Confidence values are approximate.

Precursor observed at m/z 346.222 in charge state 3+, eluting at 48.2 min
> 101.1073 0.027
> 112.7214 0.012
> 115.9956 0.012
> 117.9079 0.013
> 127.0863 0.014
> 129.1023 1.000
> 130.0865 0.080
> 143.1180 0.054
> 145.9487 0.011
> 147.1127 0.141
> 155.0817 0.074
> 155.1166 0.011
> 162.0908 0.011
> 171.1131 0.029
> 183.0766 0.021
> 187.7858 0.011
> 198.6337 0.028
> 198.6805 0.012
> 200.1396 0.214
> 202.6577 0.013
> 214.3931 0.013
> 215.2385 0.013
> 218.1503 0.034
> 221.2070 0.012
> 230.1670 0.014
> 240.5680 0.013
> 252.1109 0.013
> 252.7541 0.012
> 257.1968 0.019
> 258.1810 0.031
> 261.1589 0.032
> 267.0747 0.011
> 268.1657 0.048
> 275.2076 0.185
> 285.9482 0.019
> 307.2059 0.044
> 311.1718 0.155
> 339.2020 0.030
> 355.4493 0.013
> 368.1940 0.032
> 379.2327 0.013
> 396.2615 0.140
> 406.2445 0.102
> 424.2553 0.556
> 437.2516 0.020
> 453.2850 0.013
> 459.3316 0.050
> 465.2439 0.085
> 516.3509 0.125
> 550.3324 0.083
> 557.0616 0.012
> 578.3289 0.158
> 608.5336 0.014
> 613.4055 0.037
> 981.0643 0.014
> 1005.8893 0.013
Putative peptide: [Gln->pyro-Glu]-QAKLPGIAKK
Match probability: 0.99
PTMs: cyclisation to pyroglutamate on the N-terminus | Formula: C48H85N13O12 | Calculated mass: 1035.6441 Da | From protein: Reticulon-3 (RTN3, O95197) | Protein positions: 1020-1029 | Organism: Homo sapiens | Observed mass: 1035.644 Da
Labelled peaks: 147.1127 is y1; 275.2076 is y2; 459.3316 is y4; 230.1670 is y4(2+); 516.3509 is y5; 613.4055 is y6; 307.2059 is y6(2+); 183.0766 is b2; 311.1718 is b3; 424.2553 is b4; 261.1589 is b5(2+); 578.3289 is b6; 129.1023 is y1-18; 130.0865 is y1-17; 257.1968 is y2-18; 258.1810 is y2-17; 406.2445 is b4-18; 155.0817 is a2; 396.2615 is a4; 550.3324 is a6; 143.1180 is internal GI-28; 171.1131 is internal GI; 200.1396 is internal AK; 268.1657 is internal LPG; 339.2020 is internal PGIA; 101.1073 is K immonium

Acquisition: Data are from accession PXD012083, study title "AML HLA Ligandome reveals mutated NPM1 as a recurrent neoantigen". Biological source: Homo sapiens. Sample details: material: peripheral blood mononuclear cells; clinical group: acute myeloid leukemia; extract: HLA-bound peptides (immunoprecipitation). Enzyme field: none; sample not digested. The method of fragmentation was HCD.